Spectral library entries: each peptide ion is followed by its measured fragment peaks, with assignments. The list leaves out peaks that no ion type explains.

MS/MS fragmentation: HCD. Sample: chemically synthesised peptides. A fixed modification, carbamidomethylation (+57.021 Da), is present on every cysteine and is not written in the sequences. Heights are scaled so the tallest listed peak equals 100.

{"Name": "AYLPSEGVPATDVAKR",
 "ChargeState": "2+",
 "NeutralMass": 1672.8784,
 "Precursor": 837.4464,
 "mass_to_charge": [663.854, 857.483, 720.396, 1326.700, 817.408, 235.108, 1013.576, 348.191, 470.223, 661.318, 473.319, 654.850, 643.304, 799.398, 314.136, 956.547, 175.119, 718.343, 789.415, 207.113],
 "height": [100, 35, 22, 16, 14, 14, 10, 8, 6, 3, 3, 2, 2, 2, 2, 2, 2, 2, 2, 1],
 "annotation": ["y_13^2", "y_8", "y_14^2", "y_13", "b_8", "b_2", "y_10", "b_3", "internal-PSEGV", "b_6", "y_4", "y_13-H2O^2", "b_6-H2O", "b_8-H2O", "internal-PSE", "y_9", "y_1", "b_7", "a_8", "a_2"]}
Reliability: high